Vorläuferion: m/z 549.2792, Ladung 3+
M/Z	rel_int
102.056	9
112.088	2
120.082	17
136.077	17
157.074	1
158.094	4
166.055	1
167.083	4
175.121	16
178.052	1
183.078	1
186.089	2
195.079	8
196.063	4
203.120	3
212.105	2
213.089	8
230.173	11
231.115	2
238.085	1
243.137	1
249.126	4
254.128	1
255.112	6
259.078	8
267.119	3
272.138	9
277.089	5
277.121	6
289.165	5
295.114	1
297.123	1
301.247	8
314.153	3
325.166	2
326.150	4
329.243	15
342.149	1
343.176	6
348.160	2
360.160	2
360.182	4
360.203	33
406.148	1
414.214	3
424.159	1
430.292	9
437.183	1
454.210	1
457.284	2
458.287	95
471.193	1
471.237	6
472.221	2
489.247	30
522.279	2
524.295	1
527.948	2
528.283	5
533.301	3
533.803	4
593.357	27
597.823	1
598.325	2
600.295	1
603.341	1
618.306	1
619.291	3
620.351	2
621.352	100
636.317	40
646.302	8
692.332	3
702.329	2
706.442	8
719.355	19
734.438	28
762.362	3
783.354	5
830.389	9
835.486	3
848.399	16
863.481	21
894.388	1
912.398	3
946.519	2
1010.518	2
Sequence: [TMT6plex]-VEYIEM[Oxidation]FEANR
Confidence in the match: 99%
Modified residues: a TMT 6/10/11-plex tag on the N-terminus and oxidation on M6
Formula: C70[13C]4H113N16[15N]O23S
Monoisotopic mass: 1644.8020 Da
Precursor error: +8.3 ppm
Bond coverage: 10 of 10
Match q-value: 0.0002
Taxon: Desulfitobacterium hafniense
What each peak is:
| m/z | ion |
|---|---|
| 102.056 | E immonium |
| 112.088 | R-NH3 immonium |
| 120.082 | F immonium |
| 136.077 | Y immonium |
| 158.094 | y1-NH3 |
| 175.121 | y1 |
| 186.089 | int. AN |
| 230.173 | whole tag |
| 243.137 | int. IE |
| 249.126 | int. FE-CO |
| 259.078 | int. EM[Oxidation]-H2O |
| 267.119 | int. M[Oxidation]F-CO |
| 272.138 | y2-NH3 |
| 277.089 | int. EM[Oxidation] |
| 277.121 | int. FE |
| 289.165 | y2 |
| 295.114 | int. M[Oxidation]F |
| 301.247 | a1 |
| 329.243 | b1 |
| 343.176 | y3-NH3 |
| 348.160 | int. FEA |
| 360.203 | y3 |
| 406.148 | int. EM[Oxidation]F-H2O |
| 424.159 | int. EM[Oxidation]F |
| 430.292 | a2 |
| 458.287 | b2 |
| 471.237 | y4-H2O |
| 472.221 | y4-NH3 |
| 489.247 | y4 |
| 527.948 | p-CH4SO+++ |
| 593.357 | a3 |
| 603.341 | b3-H2O |
| 618.306 | y5-H2O |
| 619.291 | y5-NH3 |
| 621.352 | b3 |
| 636.317 | y5 |
| 706.442 | a4 |
| 719.355 | y6-CH4SO |
| 734.438 | b4 |
| 783.354 | y6 |
| 835.486 | a5 |
| 848.399 | y7-CH4SO |
| 863.481 | b5 |
| 894.388 | y7-H2O |
| 912.398 | y7 |
| 946.519 | b6-CH4SO |
| 1010.518 | b6 |

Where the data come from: The sample originates from Desulfitobacterium hafniense DCB-2. The sample: strain: DCB-2; material: cells; extract: OFF-Gel peptide fraction; fraction: 01. The peptides result from digestion with trypsin. Instrument: Orbitrap Fusion Lumos, HCD.